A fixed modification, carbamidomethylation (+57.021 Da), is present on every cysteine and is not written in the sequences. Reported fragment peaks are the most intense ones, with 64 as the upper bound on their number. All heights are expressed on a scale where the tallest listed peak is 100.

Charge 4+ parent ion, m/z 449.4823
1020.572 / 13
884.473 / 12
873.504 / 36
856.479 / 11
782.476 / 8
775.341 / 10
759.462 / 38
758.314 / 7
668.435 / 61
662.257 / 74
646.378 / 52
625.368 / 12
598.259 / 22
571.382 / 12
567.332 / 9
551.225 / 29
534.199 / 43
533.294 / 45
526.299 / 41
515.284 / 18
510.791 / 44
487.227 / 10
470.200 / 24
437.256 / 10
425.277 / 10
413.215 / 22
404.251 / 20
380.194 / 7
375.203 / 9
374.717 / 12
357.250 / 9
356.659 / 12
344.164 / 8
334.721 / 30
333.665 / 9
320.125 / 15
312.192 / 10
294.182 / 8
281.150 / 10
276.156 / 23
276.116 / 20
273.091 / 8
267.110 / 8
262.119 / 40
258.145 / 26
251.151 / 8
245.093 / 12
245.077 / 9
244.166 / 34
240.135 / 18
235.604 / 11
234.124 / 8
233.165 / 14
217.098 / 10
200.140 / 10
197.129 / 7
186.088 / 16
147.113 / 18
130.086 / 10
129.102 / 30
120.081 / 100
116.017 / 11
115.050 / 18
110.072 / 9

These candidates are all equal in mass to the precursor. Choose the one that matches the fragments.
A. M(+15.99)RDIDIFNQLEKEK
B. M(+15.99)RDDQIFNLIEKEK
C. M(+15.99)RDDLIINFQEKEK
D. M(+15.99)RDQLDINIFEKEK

Result: B, M(+15.99)RDDQIFNLIEKEK. Per candidate, the matched b and y ions number 5 for A, 14 for B, 5 for C and 7 for D.

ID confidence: 99%
Annotated peaks: {"120.081": "F immonium", "662.257": "b5+", "646.378": "y5+", "533.294": "y4+", "510.791": "y8++", "534.199": "b4+", "262.119": "int. FN", "759.462": "y6+", "873.504": "y7+", "129.102": "y1-H2O+", "258.145": "y2-H2O+", "470.200": "b4-CH4SO+", "276.156": "y2+", "598.259": "b5-CH4SO+", "404.251": "y3+", "147.113": "y1+", "515.284": "y4-H2O+", "1020.572": "y8+", "856.479": "y7-NH3+", "130.086": "y1-NH3+", "437.256": "y7++", "775.341": "b6+", "375.203": "int. IFN", "567.332": "y9++", "234.124": "int. FN-CO", "758.314": "b6-NH3+"}